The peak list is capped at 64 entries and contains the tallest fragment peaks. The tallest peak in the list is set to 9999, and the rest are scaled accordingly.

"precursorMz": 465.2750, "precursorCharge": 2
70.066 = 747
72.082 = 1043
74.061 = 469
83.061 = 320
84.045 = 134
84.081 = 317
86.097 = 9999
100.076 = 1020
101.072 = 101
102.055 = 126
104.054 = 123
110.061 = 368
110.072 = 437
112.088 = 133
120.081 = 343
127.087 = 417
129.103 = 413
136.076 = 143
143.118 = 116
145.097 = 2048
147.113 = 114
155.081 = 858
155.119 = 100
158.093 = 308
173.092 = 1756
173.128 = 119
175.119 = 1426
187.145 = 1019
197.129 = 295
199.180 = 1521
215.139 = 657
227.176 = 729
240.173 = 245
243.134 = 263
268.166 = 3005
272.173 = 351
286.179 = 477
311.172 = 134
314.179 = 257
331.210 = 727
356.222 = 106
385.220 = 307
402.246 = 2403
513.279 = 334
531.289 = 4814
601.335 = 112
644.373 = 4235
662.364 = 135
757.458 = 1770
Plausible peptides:
1. ATLLEAGVR [0.99]
Molecular formula: C40H72N12O13 | Calculated mass: 928.5342 Da | Explained intensity: 86% | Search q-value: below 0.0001 | Measured neutral mass: 928.535 Da
Ions assigned: imm(L/I) at 86.097 | y5 at 531.289 | y6 at 644.373 | b3-H2O at 268.166 | y4 at 402.246 | a2 at 145.097 | y7 at 757.458 | b2 at 173.092 | internal LL-CO at 199.180 | y1 at 175.119 | imm(V) at 72.082 | internal TL-CO at 187.145 | b2-H2O at 155.081 | internal LL at 227.176 | y3 at 331.210 | internal TL at 215.139 | b3 at 286.179 | imm(T) at 74.061 | y5-H2O at 513.279 | y1-NH3 at 158.093 | y4-NH3 at 385.220 | internal TL-H2O at 197.129 | internal LE at 243.134 | imm(E-H2O) at 84.045 | imm(R-NH3) at 112.088 | imm(E) at 102.055 | internal LLE at 356.222

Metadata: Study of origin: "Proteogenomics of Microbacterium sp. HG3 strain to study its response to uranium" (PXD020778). Organism of origin: Microbacterium sp. Sample details: strain: HG3. Protease: trypsin. Data acquired on Q Exactive HF.